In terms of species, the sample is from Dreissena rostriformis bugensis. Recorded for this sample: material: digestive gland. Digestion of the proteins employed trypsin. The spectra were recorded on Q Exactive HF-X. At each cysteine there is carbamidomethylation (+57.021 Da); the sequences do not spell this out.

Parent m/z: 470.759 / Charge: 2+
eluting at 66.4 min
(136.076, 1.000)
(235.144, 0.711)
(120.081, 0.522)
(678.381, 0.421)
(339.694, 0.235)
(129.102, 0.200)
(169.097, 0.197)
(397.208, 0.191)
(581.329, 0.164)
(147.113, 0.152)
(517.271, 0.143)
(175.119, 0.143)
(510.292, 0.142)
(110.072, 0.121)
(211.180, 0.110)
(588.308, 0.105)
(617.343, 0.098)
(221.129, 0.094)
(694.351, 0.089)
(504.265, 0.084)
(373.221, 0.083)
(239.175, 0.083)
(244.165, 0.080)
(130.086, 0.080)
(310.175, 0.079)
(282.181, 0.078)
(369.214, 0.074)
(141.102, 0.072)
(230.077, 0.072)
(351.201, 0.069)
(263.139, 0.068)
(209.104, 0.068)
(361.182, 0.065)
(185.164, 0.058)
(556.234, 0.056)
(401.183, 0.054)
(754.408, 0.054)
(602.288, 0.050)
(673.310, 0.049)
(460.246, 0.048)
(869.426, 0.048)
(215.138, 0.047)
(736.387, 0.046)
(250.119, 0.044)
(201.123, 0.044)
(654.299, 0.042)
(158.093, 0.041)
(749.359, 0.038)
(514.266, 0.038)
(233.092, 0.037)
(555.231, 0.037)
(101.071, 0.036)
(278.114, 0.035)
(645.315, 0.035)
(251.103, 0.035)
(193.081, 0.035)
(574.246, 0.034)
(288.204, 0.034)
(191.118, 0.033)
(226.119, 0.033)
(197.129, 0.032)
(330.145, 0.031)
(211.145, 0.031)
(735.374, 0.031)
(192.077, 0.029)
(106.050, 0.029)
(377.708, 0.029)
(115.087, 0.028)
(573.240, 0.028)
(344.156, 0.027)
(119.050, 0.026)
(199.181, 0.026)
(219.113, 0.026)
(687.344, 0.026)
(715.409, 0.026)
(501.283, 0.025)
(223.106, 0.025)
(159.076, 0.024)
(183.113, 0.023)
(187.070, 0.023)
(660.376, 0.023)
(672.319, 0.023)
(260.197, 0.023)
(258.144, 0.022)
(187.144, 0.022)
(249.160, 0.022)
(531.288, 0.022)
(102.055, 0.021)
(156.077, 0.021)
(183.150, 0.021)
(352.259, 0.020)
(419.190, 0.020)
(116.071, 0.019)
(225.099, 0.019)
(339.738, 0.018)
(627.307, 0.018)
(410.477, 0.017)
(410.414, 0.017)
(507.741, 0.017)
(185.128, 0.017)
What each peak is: 147.113: y1; 310.175: y2; 397.208: y3; 510.292: y4; 581.329: y5; 678.381: y6; 339.694: y6 2+; 263.139: b2; 129.102: y1-H2O; 130.086: y1-NH3; 660.376: y6-H2O; 235.144: a2; 141.102: int PA-CO; 169.097: int PA; 183.113: int IS-H2O; 185.128: int AI; 197.129: int VP; 201.123: int IS; 223.106: int SY-CO; 233.092: int SY-H2O; 251.103: int SY; 282.181: int PAI; 369.214: int PAIS; 136.076: imm Y
Leading candidate: YVPAISYK - 99%
Modified residues: none | Monoisotopic mass: 939.5066 Da | Bond coverage: 6 of 7 | Source protein: Carboxypeptidase (DPMN_057838, A0A9D4C0Z6) | Protein positions: 211-218